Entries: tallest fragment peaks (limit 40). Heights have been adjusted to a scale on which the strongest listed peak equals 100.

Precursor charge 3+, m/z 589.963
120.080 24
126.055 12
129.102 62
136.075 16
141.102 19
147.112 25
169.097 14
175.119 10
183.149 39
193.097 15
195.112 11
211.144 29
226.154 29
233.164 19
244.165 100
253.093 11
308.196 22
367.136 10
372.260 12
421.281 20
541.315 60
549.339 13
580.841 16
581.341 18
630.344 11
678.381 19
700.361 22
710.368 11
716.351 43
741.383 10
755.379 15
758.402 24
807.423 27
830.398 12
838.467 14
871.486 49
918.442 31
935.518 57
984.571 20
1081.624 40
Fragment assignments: y1 +R at 175.119 | y15^2+ at 716.351 | b2 +AP at 169.097 | a2 at 141.102
Plausible peptides: {"APPAPPAAGEVTGGHPGER": "weak, 60%", "anything else": "weak, 40%"}
Observed mass: 1766.867 Da

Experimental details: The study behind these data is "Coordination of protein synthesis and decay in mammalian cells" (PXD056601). The sample is from Mus musculus. Enzyme used for proteolysis: trypsin. MS instrument: Orbitrap Exploris 480 | fragmentation: HCD.